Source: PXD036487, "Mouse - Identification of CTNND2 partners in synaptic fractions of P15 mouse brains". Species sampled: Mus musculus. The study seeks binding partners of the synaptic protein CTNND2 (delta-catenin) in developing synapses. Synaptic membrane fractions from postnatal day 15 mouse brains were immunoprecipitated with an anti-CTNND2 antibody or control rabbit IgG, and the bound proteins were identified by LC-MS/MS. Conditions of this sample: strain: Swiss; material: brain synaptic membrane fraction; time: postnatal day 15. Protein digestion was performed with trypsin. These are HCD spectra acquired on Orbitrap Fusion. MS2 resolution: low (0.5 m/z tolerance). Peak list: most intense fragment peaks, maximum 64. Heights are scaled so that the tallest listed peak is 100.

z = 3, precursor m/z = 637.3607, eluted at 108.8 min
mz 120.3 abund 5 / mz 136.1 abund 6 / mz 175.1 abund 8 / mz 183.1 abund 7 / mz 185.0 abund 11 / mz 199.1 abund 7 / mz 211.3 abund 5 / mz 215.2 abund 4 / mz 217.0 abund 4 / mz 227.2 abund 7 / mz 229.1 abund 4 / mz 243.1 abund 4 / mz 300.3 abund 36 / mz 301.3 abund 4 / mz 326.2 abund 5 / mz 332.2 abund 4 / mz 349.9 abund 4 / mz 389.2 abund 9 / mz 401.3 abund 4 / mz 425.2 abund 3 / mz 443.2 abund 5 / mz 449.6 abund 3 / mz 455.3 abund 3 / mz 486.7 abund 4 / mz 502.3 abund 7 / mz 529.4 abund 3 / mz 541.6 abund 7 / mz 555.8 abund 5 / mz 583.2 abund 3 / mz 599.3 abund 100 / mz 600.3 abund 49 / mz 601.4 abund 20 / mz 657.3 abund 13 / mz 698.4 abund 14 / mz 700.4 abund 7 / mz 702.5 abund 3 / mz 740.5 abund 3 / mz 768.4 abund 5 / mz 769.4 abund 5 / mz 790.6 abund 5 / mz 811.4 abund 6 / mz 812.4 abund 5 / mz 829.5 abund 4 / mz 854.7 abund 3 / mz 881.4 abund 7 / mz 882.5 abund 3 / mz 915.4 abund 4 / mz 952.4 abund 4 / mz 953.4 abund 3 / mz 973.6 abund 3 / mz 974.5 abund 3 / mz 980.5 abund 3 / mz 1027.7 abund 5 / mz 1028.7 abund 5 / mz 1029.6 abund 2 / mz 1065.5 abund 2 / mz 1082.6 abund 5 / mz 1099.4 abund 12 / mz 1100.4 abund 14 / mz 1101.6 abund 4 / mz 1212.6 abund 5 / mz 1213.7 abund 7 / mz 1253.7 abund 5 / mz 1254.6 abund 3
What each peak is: 175.1 (y1+); 185.0 (b2+); 300.3 (y5++); 332.2 (b3+); 389.2 (y3+); 502.3 (y4+); 599.3 (y5+); 600.3 (y5+ M+1); 657.3 (b6+); 698.4 (y6+); 811.4 (y7+); 952.4 (b9-H2O+); 1027.7 (y9+); 1099.4 (b10+); 1212.6 (b11+); 1253.7 (y11+); 1254.6 (y11+ M+1)
Rank 1: LAFPDLPESELVPLITR
Conf.: high
Alternative assignments: none in contention
Elemental formula: C89H144N20O26
Explained intensity: 56%
Cleavages seen: 10 of 16
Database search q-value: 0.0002
Protein: Arf-GAP with dual PH domain-containing protein 2 (Adap2, Q8R2V5)
Measured neutral mass: 1909.060 Da
Residues whose order the peaks leave open: L1-A2, P4-L6, P7-E8, S9-E10, I15-T16